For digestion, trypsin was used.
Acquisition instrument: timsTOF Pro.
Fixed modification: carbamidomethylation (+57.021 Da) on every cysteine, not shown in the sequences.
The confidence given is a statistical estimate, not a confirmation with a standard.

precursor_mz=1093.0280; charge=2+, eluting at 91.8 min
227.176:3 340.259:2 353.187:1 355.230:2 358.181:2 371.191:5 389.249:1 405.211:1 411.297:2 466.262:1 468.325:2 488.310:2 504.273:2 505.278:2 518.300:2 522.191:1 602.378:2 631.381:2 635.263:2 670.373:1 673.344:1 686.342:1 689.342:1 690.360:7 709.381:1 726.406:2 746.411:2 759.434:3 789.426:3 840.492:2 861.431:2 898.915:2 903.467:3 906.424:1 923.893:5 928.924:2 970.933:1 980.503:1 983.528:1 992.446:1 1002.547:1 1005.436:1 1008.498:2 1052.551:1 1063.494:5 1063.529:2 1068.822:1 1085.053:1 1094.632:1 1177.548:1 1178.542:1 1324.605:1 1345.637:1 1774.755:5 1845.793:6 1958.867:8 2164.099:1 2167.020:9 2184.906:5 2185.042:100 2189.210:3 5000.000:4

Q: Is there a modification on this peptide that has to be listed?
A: No reportable modification.

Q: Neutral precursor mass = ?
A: Result 2184.041 Da; calc: (m/z − 1.00728) × 2.

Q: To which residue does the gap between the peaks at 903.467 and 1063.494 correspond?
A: The difference is 160.027, which corresponds to cysteine (C) with carbamidomethylation, residue mass 160.031.

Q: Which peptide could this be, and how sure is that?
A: LLLAGYDDFNCNVWDTLR (prob. 99%)

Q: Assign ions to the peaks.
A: [(227.176, "b2"), (340.259, "b3"), (389.249, "y3"), (405.211, "int. LAGY"), (411.297, "b4"), (468.325, "b5"), (504.273, "y4"), (631.381, "b6"), (690.360, "y5"), (746.411, "b7"), (789.426, "y6"), (861.431, "b8"), (903.467, "y7"), (970.933, "y16-H2O^2+"), (980.503, "a9"), (1008.498, "b9"), (1063.494, "y8"), (1177.548, "y9"), (1178.542, "y9 13C"), (1324.605, "y10"), (1774.755, "y14"), (1845.793, "y15"), (1958.867, "y16"), (2185.042, "parent")]
Probably mixed in: EQLILELYEYEGVITNQK (2+, m/z 1091.56): b3 371.191, b6 726.406, y7 759.434, b8 1002.547